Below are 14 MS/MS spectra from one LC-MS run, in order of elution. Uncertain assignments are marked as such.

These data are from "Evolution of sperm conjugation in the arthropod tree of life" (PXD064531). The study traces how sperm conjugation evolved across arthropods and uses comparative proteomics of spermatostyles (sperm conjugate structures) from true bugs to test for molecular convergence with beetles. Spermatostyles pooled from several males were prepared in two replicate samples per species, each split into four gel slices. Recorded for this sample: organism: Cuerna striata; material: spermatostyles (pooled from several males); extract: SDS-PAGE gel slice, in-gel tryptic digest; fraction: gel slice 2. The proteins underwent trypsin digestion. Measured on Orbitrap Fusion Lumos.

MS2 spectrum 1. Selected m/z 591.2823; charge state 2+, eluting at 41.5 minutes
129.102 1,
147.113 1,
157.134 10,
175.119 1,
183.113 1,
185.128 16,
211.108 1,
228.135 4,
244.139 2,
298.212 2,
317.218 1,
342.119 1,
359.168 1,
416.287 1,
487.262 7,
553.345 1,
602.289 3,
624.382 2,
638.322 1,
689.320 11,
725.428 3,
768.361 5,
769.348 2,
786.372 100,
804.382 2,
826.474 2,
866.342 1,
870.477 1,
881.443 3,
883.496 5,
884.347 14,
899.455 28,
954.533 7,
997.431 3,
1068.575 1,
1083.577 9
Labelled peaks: 175.119: y1+ +R, 342.119: y2+ +S(ph), 884.347: y7+, 997.431: y8+ +L, 185.128: b2+ +AI, 298.212: b3+ +L, 725.428: b7+, 244.139: y2-H3PO4+, 359.168: y3-H3PO4+, 487.262: y4-H3PO4+, 602.289: y5-H3PO4+, 689.320: y6-H3PO4+, 786.372: y7-H3PO4+, 866.342: y7-H2O+, 899.455: y8-H3PO4+, 157.134: a2+
Peptide candidates:
* AILPSDKDS(ph)R [confident]
Error: +1.0 ppm | Bonds covered: 5 of 9 | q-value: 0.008 | Neutral mass: 1180.550 Da

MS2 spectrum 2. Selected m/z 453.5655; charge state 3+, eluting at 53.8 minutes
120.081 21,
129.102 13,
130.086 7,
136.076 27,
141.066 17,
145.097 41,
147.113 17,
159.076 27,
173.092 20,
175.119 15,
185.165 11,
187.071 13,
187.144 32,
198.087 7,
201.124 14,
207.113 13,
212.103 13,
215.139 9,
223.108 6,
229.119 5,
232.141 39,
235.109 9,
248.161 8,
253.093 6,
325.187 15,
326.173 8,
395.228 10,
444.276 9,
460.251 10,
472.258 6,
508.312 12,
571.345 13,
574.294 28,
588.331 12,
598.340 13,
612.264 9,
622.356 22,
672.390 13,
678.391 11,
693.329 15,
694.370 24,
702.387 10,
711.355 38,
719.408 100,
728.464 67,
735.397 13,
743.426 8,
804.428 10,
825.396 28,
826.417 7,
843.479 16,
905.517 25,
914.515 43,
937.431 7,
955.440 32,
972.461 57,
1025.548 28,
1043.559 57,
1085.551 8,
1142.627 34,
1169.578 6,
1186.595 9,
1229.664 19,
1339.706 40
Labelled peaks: 175.119: y1+ +R, 232.141: y2+ +G, 460.251: y4+ +IN(deam), 574.294: y5+ +N, 711.355: y6+ +H, 825.396: y7+ +N, 972.461: y8+ +F, 1085.551: y9+ +I, 1186.595: y10+ +T, 173.092: b2+ +TA, 955.440: y8-NH3+, 1169.578: y10-NH3+, 145.097: a2+, 120.081: Imm-F
Peptide candidates:
* TATIFNHNIN(deam)GR [confident]
Error: +0.6 ppm | Bonds covered: 9 of 11 | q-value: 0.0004 | Neutral mass: 1357.675 Da

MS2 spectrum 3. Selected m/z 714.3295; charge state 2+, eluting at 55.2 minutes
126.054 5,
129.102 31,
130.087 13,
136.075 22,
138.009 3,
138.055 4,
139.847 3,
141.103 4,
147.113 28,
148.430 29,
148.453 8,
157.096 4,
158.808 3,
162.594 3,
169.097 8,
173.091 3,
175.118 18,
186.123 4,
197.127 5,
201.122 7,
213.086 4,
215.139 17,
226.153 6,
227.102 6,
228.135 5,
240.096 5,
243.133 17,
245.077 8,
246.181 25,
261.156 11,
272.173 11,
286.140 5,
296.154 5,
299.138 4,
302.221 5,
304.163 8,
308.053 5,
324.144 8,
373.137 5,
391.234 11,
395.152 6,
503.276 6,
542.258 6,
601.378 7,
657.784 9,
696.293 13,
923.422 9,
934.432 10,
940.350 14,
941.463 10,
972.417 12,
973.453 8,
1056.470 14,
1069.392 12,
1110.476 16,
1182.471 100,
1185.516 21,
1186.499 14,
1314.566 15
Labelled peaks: 147.113: y1+ +K, 246.181: y2+ +V, 941.463: y8+, 1056.470: y9+ +D, 1185.516: y10+ +E, 1314.566: y11+ +E, 657.784: y11++, 243.133: b2+ +LE, 1182.471: b10+, 129.102: y1-H2O+, 130.087: y1-NH3+, 215.139: a2+
Peptide candidates:
* LEEDSQLTEDVK + a sodium ion in place of a proton (+21.982 Da) (site open) [fairly confident]
Neutral mass: 1426.644 Da

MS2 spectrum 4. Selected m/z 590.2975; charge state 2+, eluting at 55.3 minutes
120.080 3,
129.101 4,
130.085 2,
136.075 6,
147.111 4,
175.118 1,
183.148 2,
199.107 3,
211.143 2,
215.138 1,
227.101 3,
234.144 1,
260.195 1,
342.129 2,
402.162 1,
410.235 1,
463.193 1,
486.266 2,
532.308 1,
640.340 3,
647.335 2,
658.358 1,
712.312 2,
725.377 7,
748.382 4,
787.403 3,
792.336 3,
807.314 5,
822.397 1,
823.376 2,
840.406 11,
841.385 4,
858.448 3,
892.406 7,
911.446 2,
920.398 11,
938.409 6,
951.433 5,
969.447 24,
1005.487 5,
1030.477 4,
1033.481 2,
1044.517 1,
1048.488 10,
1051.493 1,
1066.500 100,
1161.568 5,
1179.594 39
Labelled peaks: 147.111: y1+ +K, 260.195: y2+ +L, 725.377: y6+, 840.406: y7+ +D, 969.447: y8+ +E, 1066.500: y9+ +P, 211.143: b2+ +LP, 792.336: b7+, 920.398: b8+ +Q, 1033.481: b9+ +L, 129.101: y1-H2O+, 130.085: y1-NH3+, 822.397: y7-H2O+, 823.376: y7-NH3+, 951.433: y8-H2O+, 1048.488: y9-H2O+, 183.148: a2+, 892.406: a8+, 1005.487: a9+, 199.107: int(PE-CO), 227.101: int(PE), 342.129: int(PED)
Peptide candidates:
* LPEDSVEQLK plus a sodium ion in place of a proton (+21.982 Da), site not determined [fairly confident]
Neutral mass: 1178.580 Da

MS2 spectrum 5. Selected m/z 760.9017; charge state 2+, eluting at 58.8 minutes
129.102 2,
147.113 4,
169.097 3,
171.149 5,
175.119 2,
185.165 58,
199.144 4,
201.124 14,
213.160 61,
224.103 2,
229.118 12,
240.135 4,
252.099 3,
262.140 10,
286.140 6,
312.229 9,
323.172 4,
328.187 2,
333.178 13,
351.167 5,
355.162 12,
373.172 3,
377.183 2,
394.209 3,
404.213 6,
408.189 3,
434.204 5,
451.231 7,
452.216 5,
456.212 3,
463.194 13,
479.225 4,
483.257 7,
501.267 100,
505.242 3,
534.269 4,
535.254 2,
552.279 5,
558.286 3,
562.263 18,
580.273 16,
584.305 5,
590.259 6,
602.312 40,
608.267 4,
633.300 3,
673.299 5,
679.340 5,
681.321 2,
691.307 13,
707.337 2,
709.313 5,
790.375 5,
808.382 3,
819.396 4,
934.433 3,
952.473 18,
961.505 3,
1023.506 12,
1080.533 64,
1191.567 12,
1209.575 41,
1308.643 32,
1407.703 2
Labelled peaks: 147.113: y1+ +K, 262.140: y2+ +D, 333.178: y3+ +A, 404.213: y4+ +A, 501.267: y5+ +P, 602.312: y6+ +T, 952.473: y10+, 1023.506: y11+ +A, 1080.533: y12+ +G, 1209.575: y13+ +E, 1308.643: y14+ +V, 1407.703: y15+ +V, 213.160: b2+ +IV, 312.229: b3+ +V, 129.102: y1-H2O+, 483.257: y5-H2O+, 584.305: y6-H2O+, 1191.567: y13-H2O+, 185.165: a2+, 169.097: int(PA), 171.149: int(VV-CO), 199.144: int(VV), 201.124: int(VT), 229.118: int(VE), 240.135: int(PAA), 252.099: int(N(-nh3)GP), 286.140: int(VEG), 328.187: int(VVE), 351.167: int(N(-nh3)GPV), 355.162: int(PAAD)
Peptide candidates:
* IVVEGAN(-nh3)GPVTPAADK [leaning]
Neutral mass: 1519.789 Da

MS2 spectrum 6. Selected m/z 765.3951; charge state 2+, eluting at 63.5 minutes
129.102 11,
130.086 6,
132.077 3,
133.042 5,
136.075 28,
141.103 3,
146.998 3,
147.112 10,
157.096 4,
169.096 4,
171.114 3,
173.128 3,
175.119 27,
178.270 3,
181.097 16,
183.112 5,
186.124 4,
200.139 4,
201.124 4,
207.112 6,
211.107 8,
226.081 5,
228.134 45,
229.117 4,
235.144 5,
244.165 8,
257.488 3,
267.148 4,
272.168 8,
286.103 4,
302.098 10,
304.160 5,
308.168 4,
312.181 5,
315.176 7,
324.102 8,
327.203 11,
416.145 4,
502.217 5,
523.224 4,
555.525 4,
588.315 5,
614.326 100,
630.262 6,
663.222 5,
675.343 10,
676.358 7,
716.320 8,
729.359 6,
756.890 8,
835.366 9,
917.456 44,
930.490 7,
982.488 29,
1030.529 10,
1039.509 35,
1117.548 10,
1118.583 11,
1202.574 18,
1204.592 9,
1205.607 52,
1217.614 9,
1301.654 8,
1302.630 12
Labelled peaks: 175.119: y1+ +R, 614.326: y5+, 729.359: y6+ +D, 982.488: y9+ +PGV, 1039.509: y10+ +G, 1202.574: y11+ +Y, 1301.654: y12+ +V, 228.134: b2+ +VQ, 327.203: b3+ +V, 211.107: b2-NH3+, 200.139: a2+, 129.102: int(GV-CO), 157.096: int(GV), 136.075: Imm-Y
Peptide candidates:
* VQVYGPGVDPENVR with an M+1 precursor [confident]
Bonds covered: 7 of 13 | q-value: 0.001 | Neutral mass: 1528.776 Da (M+1 peak)

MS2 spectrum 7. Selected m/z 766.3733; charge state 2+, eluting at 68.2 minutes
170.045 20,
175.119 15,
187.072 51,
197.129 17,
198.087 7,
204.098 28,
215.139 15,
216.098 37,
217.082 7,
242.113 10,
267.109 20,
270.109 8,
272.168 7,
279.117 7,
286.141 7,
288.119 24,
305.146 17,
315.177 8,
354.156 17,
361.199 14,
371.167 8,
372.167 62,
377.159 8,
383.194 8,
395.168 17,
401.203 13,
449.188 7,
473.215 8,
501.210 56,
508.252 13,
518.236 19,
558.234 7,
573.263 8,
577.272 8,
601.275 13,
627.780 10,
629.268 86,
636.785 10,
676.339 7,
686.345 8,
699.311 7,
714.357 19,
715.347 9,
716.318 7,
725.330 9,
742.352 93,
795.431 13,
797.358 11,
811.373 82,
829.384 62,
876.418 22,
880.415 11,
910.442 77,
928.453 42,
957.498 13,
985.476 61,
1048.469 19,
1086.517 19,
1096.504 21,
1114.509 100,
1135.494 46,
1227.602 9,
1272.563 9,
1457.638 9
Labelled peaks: 204.098: y2+ +NA, 305.146: y3+ +T, 372.167: b3+ +AYH, 501.210: b4+ +E, 629.268: b5+ +Q, 742.352: b6+ +L, 829.384: b7+ +S, 928.453: b8+ +V, 985.476: b9+ +G, 1114.509: b10+ +E, 1227.602: b11+ +I, 187.072: y2-NH3+, 288.119: y3-NH3+, 401.203: y4-NH3+, 354.156: b3-H2O+, 725.330: b6-NH3+, 811.373: b7-H2O+, 910.442: b8-H2O+, 1096.504: b10-H2O+, 473.215: a4+, 601.275: a5+, 714.357: a6+, 1086.517: a10+, 197.129: int(IT-H2O), 198.087: int(TN-H2O), 215.139: int(IT), 216.098: int(TN), 267.109: int(HE), 286.141: int(VGE), 377.159: int(HEQ-H2O), 395.168: int(HEQ), 508.252: int(HEQL), 558.234: int(YHEQ)
Peptide candidates:
* AYHEQLSVGEITNA [confident]
Error: +0.4 ppm | Bonds covered: 10 of 13 | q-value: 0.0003 | Neutral mass: 1530.732 Da

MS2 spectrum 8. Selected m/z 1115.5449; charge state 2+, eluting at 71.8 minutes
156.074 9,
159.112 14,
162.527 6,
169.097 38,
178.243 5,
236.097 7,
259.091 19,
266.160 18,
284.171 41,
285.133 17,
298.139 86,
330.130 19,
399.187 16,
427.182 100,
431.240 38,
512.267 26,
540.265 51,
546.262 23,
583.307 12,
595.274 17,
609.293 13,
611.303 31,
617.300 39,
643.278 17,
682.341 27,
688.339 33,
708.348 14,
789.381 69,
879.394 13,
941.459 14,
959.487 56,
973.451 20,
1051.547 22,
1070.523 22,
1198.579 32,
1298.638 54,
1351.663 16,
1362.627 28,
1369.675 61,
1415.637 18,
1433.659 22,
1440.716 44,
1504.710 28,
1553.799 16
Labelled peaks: none
Peptide candidates: no peptide assigned
Neutral mass: 2229.075 Da

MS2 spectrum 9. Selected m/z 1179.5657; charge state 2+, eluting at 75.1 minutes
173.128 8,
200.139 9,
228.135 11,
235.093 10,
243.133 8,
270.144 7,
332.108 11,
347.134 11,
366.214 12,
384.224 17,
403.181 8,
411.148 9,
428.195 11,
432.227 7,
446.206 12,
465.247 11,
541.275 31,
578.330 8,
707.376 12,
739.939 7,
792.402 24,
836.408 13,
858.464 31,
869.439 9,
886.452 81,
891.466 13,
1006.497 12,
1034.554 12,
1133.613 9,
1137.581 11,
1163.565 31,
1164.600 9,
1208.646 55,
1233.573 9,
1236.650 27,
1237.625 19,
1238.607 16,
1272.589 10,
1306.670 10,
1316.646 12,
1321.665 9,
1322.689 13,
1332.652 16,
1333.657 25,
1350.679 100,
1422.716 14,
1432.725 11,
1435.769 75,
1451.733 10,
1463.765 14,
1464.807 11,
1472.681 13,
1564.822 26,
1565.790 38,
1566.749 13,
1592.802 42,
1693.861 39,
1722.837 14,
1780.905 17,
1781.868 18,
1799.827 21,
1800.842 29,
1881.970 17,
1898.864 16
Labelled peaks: 235.093: y2+ +SE, 1472.681: y14+, 1799.827: y17+ +GNR, 886.452: b9+, 1137.581: b12+ +PPG, 1236.650: b13+ +V, 1350.679: b14+ +N, 1592.802: b16+ +VE(me), 332.108: y3-H2O+, 541.275: b6-H2O+, 869.439: b9-NH3+, 1333.657: b14-NH3+, 1432.725: b15-NH3+, 858.464: a9+, 1208.646: a13+, 1322.689: a14+, 1564.822: a16+, 403.181: int(STVD), 465.247: int(PPGVN), 1800.842: y17+ isotope
Peptide candidates:
* IGTGMVGNRPPGVNVE(me)ESTVDSE [doubtful]
* IGTGMVGNRPPGVNVEE(me)STVDSE [doubtful]
The fragments leave the site open.
Neutral mass: 2357.117 Da

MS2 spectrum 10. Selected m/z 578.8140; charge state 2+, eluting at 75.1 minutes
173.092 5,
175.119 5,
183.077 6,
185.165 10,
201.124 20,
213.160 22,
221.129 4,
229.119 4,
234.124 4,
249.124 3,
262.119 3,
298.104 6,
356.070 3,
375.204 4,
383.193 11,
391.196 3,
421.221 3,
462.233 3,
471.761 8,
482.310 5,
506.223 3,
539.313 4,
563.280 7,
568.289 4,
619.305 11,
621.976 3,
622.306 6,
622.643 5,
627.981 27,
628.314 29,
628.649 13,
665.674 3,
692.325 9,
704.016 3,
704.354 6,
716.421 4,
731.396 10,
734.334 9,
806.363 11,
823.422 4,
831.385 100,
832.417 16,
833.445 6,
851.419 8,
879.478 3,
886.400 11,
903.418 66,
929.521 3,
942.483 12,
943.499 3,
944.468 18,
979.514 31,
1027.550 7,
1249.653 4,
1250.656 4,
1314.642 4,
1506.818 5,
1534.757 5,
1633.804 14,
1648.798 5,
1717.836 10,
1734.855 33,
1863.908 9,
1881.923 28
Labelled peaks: none
Peptide candidates: no reliable match
Neutral mass: 1155.613 Da

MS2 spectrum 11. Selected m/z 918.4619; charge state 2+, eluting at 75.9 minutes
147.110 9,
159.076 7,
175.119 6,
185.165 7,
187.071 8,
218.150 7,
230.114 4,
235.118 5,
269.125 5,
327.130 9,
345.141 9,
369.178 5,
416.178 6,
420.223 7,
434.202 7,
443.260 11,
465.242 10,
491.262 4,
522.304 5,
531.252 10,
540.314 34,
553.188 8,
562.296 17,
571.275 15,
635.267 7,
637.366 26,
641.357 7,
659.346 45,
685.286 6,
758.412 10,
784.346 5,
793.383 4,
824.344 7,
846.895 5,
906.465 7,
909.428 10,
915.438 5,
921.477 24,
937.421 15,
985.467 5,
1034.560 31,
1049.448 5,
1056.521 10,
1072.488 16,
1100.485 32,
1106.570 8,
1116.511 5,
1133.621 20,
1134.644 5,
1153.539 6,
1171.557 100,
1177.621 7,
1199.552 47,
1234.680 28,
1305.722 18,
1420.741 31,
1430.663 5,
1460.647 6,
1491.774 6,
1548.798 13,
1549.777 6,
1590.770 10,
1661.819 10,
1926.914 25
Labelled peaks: none
Peptide candidates: unidentified
Neutral mass: 1834.909 Da

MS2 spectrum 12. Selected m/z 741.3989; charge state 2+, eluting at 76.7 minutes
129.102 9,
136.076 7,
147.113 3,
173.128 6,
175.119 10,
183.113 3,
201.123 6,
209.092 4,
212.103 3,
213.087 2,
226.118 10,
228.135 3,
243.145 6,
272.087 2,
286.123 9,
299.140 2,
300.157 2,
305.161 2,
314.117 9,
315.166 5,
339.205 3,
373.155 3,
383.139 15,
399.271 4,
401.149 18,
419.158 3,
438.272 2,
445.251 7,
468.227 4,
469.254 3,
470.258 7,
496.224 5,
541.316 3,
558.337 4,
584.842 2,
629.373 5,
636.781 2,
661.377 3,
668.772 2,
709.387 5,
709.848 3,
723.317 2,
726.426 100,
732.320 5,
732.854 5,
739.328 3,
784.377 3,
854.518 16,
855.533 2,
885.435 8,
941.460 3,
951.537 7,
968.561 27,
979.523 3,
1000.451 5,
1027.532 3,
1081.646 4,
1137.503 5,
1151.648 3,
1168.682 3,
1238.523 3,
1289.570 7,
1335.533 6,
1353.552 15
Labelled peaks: 175.119: y1+ +R, 445.251: y4+ +GVN, 558.337: y5+ +L, 629.373: y6+ +A, 726.426: y7+ +P, 854.518: y8+ +K, 968.561: y9+ +N, 1081.646: y10+ +L, 1168.682: y11+ +S, 584.842: y11++, 314.117: b3+ +C(pyrocam)GI, 401.149: b4+ +S, 951.537: y9-NH3+, 1151.648: y11-NH3+, 661.377: y13-NH3++, 383.139: b4-H2O+, 496.224: b5-H2O+, 286.123: a3+, 373.155: a4+, 173.128: int(IS-CO), 183.113: int(IS-H2O), 201.123: int(IS), 228.135: int(LN), 243.145: int(NK), 315.166: int(SLN), 339.205: int(PALG), 438.272: int(PALGV)
Peptide candidates:
* C(pyrocam)GISLNKPALGVNR [leaning]
Neutral mass: 1480.783 Da

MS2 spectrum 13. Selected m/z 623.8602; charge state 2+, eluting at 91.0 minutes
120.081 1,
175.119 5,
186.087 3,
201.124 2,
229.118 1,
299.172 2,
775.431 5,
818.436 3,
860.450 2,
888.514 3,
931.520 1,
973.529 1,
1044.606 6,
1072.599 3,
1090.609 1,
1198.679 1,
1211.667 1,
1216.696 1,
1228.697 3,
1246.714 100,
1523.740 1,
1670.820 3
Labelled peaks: 175.119: y1+ +R, 186.087: b2+ +GQ, 299.172: b3+ +I, 860.450: b8+, 973.529: b9+ +L, 1072.599: b10+ +V, 818.436: y7-NH3+, 931.520: y8-NH3+, 1044.606: y9-NH3+, 1246.714: parent+
Peptide candidates:
* GQILPLSELVR plus a sodium ion in place of a proton (+21.982 Da), site not determined [fairly confident]
Neutral mass: 1245.706 Da

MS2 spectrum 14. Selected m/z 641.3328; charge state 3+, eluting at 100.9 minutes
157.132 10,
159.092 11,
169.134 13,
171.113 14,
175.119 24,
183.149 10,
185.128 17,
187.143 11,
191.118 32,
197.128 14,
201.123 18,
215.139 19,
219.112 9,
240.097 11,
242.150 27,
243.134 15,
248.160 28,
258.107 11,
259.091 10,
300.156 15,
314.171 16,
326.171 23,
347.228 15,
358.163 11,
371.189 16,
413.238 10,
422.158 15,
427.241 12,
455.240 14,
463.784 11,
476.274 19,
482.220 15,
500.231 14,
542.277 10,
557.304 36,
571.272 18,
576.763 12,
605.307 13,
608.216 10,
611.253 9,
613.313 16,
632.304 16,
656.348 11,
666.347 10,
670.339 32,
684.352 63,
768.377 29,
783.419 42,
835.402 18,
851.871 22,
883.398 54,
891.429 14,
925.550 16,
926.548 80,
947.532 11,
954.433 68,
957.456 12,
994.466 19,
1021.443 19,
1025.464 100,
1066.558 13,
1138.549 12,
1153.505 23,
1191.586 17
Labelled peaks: 248.160: y2+ +TK, 347.228: y3+ +V, 476.274: y4+ +E, 605.307: y5+ +E, 768.377: y6+ +Y, 883.398: y7+ +D, 954.433: y8+ +A, 1025.464: y9+ +A, 1138.549: y10+ +I, 243.134: b2+ +IE, 371.189: b3+ +Q, 500.231: b4+ +E, 613.313: b5+ +L, 684.352: b6+ +A, 783.419: b7+ +V, 482.220: b4-H2O+, 666.347: b6-H2O+, 215.139: a2+, 157.132: int(LA-CO), 171.113: int(AV), 185.128: int(LA), 201.123: int(VT), 240.097: int(EQ-H2O), 258.107: int(EQ), 259.091: int(EE), 413.238: int(ELAV)
Peptide candidates:
* IEQELAVIAADYEEVTK with an M+1 precursor [confident]
Bonds covered: 14 of 16 | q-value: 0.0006 | Neutral mass: 1920.977 Da (M+1 peak)